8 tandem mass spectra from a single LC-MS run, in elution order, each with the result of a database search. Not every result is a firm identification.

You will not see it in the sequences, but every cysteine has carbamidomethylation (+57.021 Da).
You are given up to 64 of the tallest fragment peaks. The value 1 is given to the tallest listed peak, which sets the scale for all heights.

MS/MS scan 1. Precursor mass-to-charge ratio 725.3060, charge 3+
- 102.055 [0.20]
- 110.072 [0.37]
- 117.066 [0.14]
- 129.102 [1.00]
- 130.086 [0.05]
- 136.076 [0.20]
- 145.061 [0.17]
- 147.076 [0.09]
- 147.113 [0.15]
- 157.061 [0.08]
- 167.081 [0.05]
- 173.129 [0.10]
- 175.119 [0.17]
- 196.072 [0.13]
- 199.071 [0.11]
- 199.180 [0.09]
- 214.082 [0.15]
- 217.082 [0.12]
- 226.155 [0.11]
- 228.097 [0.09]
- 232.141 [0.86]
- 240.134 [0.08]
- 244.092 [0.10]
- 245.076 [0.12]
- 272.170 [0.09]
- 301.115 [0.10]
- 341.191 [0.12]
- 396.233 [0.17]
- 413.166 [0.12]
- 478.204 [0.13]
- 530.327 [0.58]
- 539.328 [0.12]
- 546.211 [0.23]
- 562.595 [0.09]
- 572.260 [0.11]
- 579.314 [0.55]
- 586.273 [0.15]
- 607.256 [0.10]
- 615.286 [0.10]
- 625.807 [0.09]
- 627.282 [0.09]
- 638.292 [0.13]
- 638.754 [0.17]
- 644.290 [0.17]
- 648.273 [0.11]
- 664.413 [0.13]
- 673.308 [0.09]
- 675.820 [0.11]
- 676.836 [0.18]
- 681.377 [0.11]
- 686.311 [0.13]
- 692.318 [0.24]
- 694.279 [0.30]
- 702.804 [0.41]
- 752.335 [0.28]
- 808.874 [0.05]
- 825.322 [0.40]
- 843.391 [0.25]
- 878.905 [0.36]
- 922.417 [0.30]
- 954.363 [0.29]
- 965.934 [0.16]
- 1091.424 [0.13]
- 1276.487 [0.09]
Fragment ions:
ion	m/z
y2	232.141
y12²⁺	702.804
y7	825.322
imm. H	110.072
y16-H3PO4²⁺	878.905
y6	694.279
b18-H3PO4²⁺	922.417
y8	954.363
y13²⁺	752.335
y15-H3PO4²⁺	843.391
precursor-H3PO4³⁺	692.318
y9²⁺	546.211
imm. E	102.055
y11²⁺	638.754
b2	145.061
y1	175.119
y18-H3PO4²⁺	965.934
b3-H2O	214.082
a2	117.066
y9	1091.424
y4	478.204
y7²⁺	413.166
int. SE	217.082
int. SE-H2O	199.071
b7-H3PO4	572.260
b4-H2O	301.115
y5	607.256
y11	1276.487
b13-H3PO4²⁺	625.807
y14²⁺	808.874
Proposed sequence: GSSSAS(+79.97)IVKGQHEMSEMDGR via the M+1 peak (confidence 99%)

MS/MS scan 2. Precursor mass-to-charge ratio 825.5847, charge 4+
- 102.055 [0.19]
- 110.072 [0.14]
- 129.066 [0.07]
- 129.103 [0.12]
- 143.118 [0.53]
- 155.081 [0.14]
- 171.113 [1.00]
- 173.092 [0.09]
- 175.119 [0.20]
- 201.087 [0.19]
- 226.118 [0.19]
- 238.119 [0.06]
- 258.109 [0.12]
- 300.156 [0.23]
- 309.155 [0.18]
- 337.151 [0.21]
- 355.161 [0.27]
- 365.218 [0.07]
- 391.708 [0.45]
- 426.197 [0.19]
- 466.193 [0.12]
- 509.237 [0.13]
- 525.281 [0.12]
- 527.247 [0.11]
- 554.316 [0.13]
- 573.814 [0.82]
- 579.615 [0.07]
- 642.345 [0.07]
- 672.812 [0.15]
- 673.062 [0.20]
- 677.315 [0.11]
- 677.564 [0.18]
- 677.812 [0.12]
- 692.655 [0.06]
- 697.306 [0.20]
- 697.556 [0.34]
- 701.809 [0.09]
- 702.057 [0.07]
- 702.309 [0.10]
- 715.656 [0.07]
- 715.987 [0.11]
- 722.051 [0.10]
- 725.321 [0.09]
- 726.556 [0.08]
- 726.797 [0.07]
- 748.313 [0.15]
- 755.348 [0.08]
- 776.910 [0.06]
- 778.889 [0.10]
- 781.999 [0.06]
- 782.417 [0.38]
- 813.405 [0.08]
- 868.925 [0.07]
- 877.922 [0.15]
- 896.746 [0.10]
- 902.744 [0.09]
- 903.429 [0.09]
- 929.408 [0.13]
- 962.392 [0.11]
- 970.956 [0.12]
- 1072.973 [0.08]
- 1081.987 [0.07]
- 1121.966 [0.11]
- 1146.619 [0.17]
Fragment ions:
ion	m/z
b2	171.113
y10²⁺	573.814
a2	143.118
y6²⁺	391.708
int. AEPG	355.161
b3	300.156
y1	175.119
imm. E	102.055
int. AE	201.087
int. PGA	226.118
int. PGAEA	426.197
y10	1146.619
y16-H3PO4²⁺	877.922
int. PG	155.081
imm. H	110.072
y4	554.316
y18-H3PO4²⁺	970.956
int. GAE	258.109
int. PGAEAT	527.247
y14²⁺	778.889
int. AT	173.092
y15-H3PO4²⁺	813.405
int. GA	129.066
int. PPAV	365.218
y11²⁺	642.345
Proposed sequence: VAEPGAEATS(+79.97)S(+79.97)TGEES(+79.97)GSEHPPAVPMHNKR (confidence 25%); alternatively VAEPGAEAT(+79.97)S(+79.97)STGEES(+79.97)GSEHPPAVPMHNKR (confidence 15%); alternatively VAEPGAEATS(+79.97)ST(+79.97)GEES(+79.97)GSEHPPAVPMHNKR (confidence 15%); alternatively VAEPGAEAT(+79.97)SS(+79.97)TGEES(+79.97)GSEHPPAVPMHNKR (confidence 10%)
Too few site-determining ions to place the modification firmly.

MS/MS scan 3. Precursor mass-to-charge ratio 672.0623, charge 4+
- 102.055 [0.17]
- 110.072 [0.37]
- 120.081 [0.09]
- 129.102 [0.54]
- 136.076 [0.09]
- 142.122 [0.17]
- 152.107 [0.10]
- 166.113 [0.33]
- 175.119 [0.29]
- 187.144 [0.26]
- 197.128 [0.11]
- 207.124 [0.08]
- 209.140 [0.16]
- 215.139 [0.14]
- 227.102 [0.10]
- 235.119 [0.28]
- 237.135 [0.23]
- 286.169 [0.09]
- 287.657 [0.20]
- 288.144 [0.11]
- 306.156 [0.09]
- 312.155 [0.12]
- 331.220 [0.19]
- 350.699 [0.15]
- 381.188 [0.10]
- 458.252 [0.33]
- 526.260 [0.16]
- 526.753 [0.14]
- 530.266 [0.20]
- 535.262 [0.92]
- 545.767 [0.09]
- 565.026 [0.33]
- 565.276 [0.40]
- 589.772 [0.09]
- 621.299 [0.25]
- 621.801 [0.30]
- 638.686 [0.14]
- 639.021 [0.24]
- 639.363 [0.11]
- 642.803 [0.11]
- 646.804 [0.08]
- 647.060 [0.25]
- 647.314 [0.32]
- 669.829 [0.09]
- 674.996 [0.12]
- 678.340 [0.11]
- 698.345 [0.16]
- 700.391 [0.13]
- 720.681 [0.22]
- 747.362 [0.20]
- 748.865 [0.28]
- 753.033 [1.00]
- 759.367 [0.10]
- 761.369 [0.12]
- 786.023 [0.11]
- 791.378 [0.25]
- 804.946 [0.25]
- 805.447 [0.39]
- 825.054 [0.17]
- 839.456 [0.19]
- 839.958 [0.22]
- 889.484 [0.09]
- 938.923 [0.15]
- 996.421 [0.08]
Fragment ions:
ion	m/z
y8²⁺	535.262
imm. H	110.072
y2²⁺	166.113
precursor-H3PO4⁴⁺	647.314
y1	175.119
y13-H3PO4²⁺	748.865
a2	187.144
y4²⁺	287.657
y2	331.220
y12-H3PO4²⁺	698.345
y8-H2O²⁺	526.260
b2	215.139
y8-NH3²⁺	526.753
b3-H2O	312.155
b2-H2O	197.128
b15-H3PO4²⁺	759.367
y11-H3PO4²⁺	669.829
b10²⁺	545.767
Proposed sequence: LTDPHRAPSDTGSLS(+79.97)PPWDQDRR via the M+1 peak (confidence 70%); alternatively LTDPHRAPSDTGS(+79.97)LSPPWDQDRR via the M+1 peak (confidence 15%)
Too few site-determining ions to place the modification firmly.

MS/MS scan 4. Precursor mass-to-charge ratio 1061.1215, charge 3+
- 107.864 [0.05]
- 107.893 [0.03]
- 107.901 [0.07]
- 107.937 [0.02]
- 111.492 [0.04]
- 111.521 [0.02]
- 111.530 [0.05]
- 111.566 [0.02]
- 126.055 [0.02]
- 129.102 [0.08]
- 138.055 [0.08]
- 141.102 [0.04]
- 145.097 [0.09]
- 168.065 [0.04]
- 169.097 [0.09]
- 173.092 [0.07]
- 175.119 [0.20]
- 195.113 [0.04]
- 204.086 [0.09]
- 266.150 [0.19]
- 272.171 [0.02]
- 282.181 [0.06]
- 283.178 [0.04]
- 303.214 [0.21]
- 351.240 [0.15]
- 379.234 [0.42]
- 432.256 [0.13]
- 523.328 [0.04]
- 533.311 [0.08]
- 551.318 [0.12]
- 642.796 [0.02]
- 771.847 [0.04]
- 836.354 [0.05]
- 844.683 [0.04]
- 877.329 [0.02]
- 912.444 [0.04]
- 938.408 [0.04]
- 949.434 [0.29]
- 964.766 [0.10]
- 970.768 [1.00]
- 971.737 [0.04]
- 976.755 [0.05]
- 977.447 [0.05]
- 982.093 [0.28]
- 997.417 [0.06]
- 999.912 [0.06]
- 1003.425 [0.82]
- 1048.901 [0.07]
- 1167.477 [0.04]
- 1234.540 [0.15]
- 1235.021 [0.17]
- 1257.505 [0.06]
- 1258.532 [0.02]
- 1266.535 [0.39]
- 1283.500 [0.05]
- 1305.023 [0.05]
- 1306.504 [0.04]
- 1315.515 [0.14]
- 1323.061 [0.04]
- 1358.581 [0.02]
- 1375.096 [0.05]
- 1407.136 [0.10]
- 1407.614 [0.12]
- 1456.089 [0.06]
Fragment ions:
ion	m/z
y25³⁺	1003.425
int. PPAL	379.234
y21-H3PO4²⁺	1266.535
y2	303.214
y1	175.119
int. APP	266.150
y21²⁺	1315.515
y3	432.256
b6	551.318
a2	145.097
b6-H2O	533.311
b2	173.092
y16²⁺	1048.901
y16-H3PO4²⁺	999.912
y24²⁺	1456.089
int. PAL	282.181
y21-H2O²⁺	1306.504
y12²⁺	771.847
y22-H3PO4²⁺	1323.061
y19-H3PO4²⁺	1167.477
y10²⁺	642.796
y23-H3PO4²⁺	1358.581
Proposed sequence: TAPPALPTGYDS(+79.97)EEEEESRPM(+15.99)SYDEKR via the M+1 peak (confidence 90%); alternatively TAPPALPTGYDSEEEEESRPM(+15.99)S(+79.97)YDEKR via the M+1 peak (confidence 5%)
Too few site-determining ions to place the modification firmly.

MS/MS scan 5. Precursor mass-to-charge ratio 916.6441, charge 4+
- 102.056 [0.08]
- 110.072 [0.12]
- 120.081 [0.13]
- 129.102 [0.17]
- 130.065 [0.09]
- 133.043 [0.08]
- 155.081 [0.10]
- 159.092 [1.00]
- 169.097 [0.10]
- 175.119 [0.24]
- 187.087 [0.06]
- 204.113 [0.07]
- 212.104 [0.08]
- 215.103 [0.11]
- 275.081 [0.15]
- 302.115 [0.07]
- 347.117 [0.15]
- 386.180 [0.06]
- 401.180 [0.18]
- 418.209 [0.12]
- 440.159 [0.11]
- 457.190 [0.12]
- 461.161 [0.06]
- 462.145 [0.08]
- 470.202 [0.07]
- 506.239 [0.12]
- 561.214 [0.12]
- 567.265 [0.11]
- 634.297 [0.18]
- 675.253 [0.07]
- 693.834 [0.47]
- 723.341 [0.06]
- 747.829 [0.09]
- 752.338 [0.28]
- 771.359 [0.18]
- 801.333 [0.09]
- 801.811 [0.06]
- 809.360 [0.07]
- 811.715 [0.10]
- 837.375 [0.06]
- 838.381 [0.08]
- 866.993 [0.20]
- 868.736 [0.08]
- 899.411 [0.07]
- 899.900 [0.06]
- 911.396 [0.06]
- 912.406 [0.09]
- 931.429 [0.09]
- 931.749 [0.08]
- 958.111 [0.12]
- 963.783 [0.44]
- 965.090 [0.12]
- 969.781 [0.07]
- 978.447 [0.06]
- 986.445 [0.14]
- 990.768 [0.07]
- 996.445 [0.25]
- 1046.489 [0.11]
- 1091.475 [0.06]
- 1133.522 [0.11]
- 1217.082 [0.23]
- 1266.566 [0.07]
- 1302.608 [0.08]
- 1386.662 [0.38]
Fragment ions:
ion	m/z
imm. W	159.092
y12²⁺	693.834
y12	1386.662
y26³⁺	996.445
y1	175.119
y21-H3PO4²⁺	1217.082
y5	634.297
b3	401.180
y6	771.359
int. CN	275.081
int. WC	347.117
y8	986.445
imm. F	120.081
imm. H	110.072
int. PGMGN	457.190
y4	506.239
b4	561.214
y9	1133.522
y18-H3PO4²⁺	1046.489
b2	215.103
y9²⁺	567.265
int. PG	155.081
imm. C(cam)	133.043
y23-H3PO4²⁺	1302.608
int. NP	212.104
int. DWC	462.145
imm. E	102.056
y7	899.411
int. DW	302.115
b5	675.253
y6²⁺	386.180
int. WCN	461.161
y16-H3PO4²⁺	899.900
Proposed sequence: VDWCNPGMGNPMIHRPMS(+79.97)DPGVFSQHQAMER via the M+2 peak (confidence 98%)

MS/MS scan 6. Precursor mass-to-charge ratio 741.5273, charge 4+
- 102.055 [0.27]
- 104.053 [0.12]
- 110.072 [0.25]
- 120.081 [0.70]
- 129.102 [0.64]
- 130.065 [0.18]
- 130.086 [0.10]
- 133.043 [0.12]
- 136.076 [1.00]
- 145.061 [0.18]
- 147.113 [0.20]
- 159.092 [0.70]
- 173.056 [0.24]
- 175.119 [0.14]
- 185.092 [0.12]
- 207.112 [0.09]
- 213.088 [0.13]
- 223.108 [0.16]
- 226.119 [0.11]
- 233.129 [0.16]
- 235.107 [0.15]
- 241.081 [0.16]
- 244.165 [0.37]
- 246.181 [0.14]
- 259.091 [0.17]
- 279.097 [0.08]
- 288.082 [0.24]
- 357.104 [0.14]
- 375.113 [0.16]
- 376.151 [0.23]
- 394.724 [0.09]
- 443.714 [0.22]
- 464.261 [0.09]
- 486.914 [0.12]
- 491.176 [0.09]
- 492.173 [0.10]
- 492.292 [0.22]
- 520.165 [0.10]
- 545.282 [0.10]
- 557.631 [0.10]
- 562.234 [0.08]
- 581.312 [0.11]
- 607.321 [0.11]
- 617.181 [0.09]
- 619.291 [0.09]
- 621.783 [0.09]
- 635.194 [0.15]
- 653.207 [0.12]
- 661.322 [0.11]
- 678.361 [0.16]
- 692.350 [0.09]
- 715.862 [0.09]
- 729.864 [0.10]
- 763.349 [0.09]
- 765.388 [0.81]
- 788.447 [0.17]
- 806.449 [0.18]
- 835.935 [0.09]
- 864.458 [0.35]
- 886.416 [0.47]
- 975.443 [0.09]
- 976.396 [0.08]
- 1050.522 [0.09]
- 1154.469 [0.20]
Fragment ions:
ion	m/z
imm. Y	136.076
imm. F	120.081
y1-H2O	129.102
y7	886.416
y2	244.165
imm. E	102.055
imm. H	110.072
b3	288.082
b2	173.056
int. YDP	376.151
y7²⁺	443.714
y1	147.113
a2	145.061
int. EE	259.091
y7-H3PO4	788.447
b4	375.113
int. EE-H2O	241.081
b6-H2O	635.194
b4-H2O	357.104
int. DP	213.088
int. DP-CO	185.092
imm. M	104.053
b6	653.207
int. PQ	226.119
b5-H2O	520.165
y1-NH3	130.086
int. DPYD	491.176
y4-H3PO4	464.261
y7-H3PO4²⁺	394.724
y16-H3PO4²⁺	976.396
y4	562.234
int. YD	279.097
Proposed sequence: DGDSYDPYDFS(+79.97)DTEEEMPQVHT(+79.97)PK via the M+1 peak (confidence 55%); alternatively DGDSYDPYDFSDT(+79.97)EEEMPQVHT(+79.97)PK via the M+1 peak (confidence 25%); alternatively DGDSYDPY(+79.97)DFSDTEEEMPQVHT(+79.97)PK via the M+1 peak (confidence 5%)
Too few site-determining ions to place the modification firmly.

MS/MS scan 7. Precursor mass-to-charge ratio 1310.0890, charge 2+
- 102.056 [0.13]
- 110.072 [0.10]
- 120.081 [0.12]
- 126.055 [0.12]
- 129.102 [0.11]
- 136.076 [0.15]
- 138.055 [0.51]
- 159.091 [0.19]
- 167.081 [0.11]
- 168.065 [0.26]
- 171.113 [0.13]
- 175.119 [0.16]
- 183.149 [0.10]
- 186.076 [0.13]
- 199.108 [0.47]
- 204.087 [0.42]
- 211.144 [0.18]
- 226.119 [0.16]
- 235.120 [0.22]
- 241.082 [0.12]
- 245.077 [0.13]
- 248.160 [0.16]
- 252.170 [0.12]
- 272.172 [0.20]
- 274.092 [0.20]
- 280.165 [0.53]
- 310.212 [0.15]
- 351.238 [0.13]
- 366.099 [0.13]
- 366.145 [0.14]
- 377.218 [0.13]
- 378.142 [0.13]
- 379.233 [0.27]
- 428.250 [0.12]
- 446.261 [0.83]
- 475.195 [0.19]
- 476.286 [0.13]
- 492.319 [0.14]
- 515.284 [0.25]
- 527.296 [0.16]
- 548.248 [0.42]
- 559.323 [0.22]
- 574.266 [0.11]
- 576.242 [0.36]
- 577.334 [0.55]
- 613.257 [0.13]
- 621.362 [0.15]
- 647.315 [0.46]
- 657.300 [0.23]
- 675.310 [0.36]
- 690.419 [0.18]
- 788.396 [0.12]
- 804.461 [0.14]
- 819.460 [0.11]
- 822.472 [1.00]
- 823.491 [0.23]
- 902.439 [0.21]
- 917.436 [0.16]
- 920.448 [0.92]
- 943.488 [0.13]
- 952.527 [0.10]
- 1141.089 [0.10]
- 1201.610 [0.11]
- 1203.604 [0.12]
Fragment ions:
ion	m/z
y8-H3PO4	822.472
y8	920.448
y4	446.261
b6-H3PO4	577.334
b2	199.108
a6	647.315
a5	548.248
b5	576.242
b6	675.310
y5-H3PO4	515.284
b6-H2O	657.300
y8-H2O	902.439
int. PS(+79.97)PL	475.195
b7-H3PO4	690.419
int. PL	211.144
y2	248.160
b8	917.436
int. PLV	310.212
y5	613.257
a2	171.113
int. S(+79.97)PL	378.142
imm. E	102.056
y4-H2O	428.250
b7	788.396
y1-H2O	129.102
int. PS(+79.97)PLV	574.266
b8-H3PO4	819.460
int. PL-CO	183.149
Proposed sequence: TPS(+79.97)PLVLEGTIEQSS(+79.97)PPLS(+79.97)PTTK (confidence 45%); alternatively TPS(+79.97)PLVLEGTIEQS(+79.97)SPPLS(+79.97)PTTK (confidence 20%); alternatively TPS(+79.97)PLVLEGT(+79.97)IEQSSPPLS(+79.97)PTTK (confidence 10%); alternatively T(+79.97)PSPLVLEGTIEQSS(+79.97)PPLS(+79.97)PTTK (confidence 5%)
Too few site-determining ions to place the modification firmly.

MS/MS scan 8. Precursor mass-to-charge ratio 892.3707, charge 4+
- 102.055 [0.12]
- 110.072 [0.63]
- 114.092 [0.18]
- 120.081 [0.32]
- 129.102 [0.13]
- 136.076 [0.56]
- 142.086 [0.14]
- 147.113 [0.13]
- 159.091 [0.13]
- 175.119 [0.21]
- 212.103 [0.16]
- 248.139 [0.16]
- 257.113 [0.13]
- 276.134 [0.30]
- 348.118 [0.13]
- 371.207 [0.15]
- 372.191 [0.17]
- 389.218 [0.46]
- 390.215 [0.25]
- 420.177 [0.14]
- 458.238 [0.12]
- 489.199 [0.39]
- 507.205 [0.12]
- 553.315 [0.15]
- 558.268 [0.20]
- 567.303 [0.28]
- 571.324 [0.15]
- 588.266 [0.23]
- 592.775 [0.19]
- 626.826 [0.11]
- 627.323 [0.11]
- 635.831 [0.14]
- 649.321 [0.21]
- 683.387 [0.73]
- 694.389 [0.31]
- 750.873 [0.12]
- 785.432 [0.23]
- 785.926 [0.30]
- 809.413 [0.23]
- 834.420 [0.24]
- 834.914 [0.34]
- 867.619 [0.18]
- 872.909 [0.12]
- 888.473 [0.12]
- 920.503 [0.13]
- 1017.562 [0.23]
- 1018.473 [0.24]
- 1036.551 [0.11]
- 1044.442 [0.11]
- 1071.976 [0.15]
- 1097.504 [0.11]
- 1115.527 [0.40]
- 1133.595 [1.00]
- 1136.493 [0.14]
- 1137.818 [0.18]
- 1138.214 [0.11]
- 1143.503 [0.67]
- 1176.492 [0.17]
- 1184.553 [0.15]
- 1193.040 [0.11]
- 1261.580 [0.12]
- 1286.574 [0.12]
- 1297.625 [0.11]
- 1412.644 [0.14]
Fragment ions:
ion	m/z
y10	1133.595
imm. H	110.072
imm. Y	136.076
imm. F	120.081
y6	694.389
y10²⁺	567.303
y7	809.413
y1	175.119
y20-H2O²⁺	1176.492
y19-H3PO4²⁺	1071.976
y11²⁺	635.831
y20-H3PO4²⁺	1136.493
imm. W	159.091
y15²⁺	872.909
y13²⁺	750.873
imm. E	102.055
y22-H3PO4²⁺	1261.580
y9	1036.551
b9-H3PO4	1097.504
y11-NH3²⁺	627.323
y11-H2O²⁺	626.826
y21-H3PO4²⁺	1193.040
Proposed sequence: VDYS(+79.97)VWDHIEVS(+79.97)DDEDETHPNIDTASLFR via the M+2 peak (confidence 85%)

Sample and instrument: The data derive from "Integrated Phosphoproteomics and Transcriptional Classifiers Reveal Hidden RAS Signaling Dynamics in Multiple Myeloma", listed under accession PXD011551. In terms of species, the sample is from Homo sapiens. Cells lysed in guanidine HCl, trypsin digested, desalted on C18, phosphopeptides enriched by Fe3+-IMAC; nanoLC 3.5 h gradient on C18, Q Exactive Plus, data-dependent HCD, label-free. Proteins were cut into peptides with trypsin. Peptides were fragmented with HCD and the spectra were recorded on Q Exactive Plus.